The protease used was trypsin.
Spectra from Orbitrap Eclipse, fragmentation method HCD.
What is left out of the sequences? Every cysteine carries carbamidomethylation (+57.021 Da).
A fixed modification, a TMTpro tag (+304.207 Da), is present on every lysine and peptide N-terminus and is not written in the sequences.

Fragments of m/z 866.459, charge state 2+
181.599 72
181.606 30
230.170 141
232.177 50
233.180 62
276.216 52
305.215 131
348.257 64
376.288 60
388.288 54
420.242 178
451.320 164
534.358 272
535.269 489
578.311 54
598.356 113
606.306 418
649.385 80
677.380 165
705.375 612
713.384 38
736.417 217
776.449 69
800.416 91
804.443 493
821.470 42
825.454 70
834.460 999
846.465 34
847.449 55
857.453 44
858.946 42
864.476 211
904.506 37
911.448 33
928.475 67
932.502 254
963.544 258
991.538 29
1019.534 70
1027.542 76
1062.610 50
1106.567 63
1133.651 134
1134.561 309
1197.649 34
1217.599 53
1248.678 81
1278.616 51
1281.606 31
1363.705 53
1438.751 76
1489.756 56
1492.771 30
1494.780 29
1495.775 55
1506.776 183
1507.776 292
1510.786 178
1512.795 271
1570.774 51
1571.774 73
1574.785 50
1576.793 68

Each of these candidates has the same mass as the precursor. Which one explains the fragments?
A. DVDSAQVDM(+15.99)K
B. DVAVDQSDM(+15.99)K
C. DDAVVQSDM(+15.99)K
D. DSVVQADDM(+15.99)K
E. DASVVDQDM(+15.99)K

Selected: C, DDAVVQSDM(+15.99)K. Counting the matched b and y ions gives 7 for A, 11 for B, 16 for C, 8 for D and 10 for E.

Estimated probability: 99%
Explained peaks:
whole tag	305.215
b1	420.242
y1	451.320
y2-CH4SO	534.358
b2	535.269
a3	578.311
y2	598.356
b3	606.306
y3-CH4SO	649.385
a4	677.380
b4	705.375
y3	713.384
y4-CH4SO	736.417
a5	776.449
y4	800.416
b5	804.443
parent-CH4SO++	834.460
parent-H2O++	857.453
y5-CH4SO	864.476
a6	904.506
y5-NH3	911.448
y5	928.475
b6	932.502
y6-CH4SO	963.544
a7	991.538
b7	1019.534
y6	1027.542
y7-CH4SO	1062.610
a8	1106.567
y8-CH4SO	1133.651
b8	1134.561
y8	1197.649
b9-CH4SO	1217.599
y9-CH4SO	1248.678
b9	1281.606